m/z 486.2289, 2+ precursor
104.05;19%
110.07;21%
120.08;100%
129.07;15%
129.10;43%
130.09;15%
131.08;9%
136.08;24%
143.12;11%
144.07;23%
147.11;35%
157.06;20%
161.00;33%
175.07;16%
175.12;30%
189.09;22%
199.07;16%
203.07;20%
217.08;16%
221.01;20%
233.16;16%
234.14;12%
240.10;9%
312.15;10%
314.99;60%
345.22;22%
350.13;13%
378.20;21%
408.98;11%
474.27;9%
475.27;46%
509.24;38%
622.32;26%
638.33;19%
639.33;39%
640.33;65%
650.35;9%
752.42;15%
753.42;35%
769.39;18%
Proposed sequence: SDFLMGSSK - high
Monoisotopic mass: 970.4430 Da
Precursor error: +0.3 ppm
Share of listed intensity explained: 38%
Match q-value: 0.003
Peaks accounted for: 104.05 -> immonium M; 120.08 -> immonium F; 129.10 -> y1-H2O; 130.09 -> y1-NH3; 147.11 -> y1; 175.07 -> a2; 203.07 -> b2; 234.14 -> y2; 350.13 -> b3; 378.20 -> y4; 509.24 -> y5; 622.32 -> y6; 769.39 -> y7

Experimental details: Sample origin: Homo sapiens. Sample details: strain: peripheral blood mononuclear cells; material: whole cell lysate; extract: affinity pull-down on immobilised UNC0965 (biotinylated UNC0638). Enzyme used for proteolysis: trypsin. Spectra were acquired on Q Exactive. Fragment peaks have been charge-reduced to 1+ wherever their charge could be determined.